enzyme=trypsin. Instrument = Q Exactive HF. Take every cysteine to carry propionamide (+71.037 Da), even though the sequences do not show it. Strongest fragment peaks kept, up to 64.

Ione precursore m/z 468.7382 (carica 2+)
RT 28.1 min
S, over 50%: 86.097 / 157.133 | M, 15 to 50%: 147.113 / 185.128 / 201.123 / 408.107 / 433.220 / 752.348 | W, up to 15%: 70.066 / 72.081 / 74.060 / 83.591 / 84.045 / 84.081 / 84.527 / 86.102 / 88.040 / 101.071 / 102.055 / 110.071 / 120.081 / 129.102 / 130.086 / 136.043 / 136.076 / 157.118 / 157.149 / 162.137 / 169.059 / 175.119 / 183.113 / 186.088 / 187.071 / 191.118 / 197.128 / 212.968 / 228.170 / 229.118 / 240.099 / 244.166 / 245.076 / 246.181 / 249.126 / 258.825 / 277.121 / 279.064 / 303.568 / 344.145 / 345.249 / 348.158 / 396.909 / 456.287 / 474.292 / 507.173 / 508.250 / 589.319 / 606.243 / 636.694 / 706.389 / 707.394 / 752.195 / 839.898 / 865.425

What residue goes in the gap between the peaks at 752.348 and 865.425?
Observed 113.077, residue mass 113.084, matched to leucine or isoleucine (L/I).

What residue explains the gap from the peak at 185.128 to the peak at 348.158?
Subtraction gives 163.030, which matches the residue mass of methionine (M) with dioxidation (163.030).

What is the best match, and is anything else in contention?
ALM[Dioxidation]DEVVK, high, 90%

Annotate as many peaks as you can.
m/z 72.081: immonium V
m/z 84.045: immonium E-H2O
m/z 84.081: immonium K-NH3
m/z 86.097: immonium L/I
m/z 88.040: immonium D
m/z 102.055: immonium E
m/z 129.102: y1-H2O
m/z 130.086: y1-NH3
m/z 147.113: y1
m/z 157.133: a2
m/z 185.128: b2
m/z 201.123: internal EV-CO
m/z 228.170: y2-H2O
m/z 229.118: internal EV
m/z 245.076: internal DE
m/z 246.181: y2
m/z 249.126: internal LM[Dioxidation]-CO
m/z 277.121: internal LM[Dioxidation]
m/z 279.064: internal M[Dioxidation]D
m/z 344.145: internal DEV
m/z 345.249: y3
m/z 348.158: b3
m/z 408.107: internal M[Dioxidation]DE
m/z 433.220: y7++
m/z 474.292: y4
m/z 507.173: internal M[Dioxidation]DEV
m/z 589.319: y5
m/z 752.348: y6
m/z 865.425: y7

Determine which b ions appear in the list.
b2 and b3.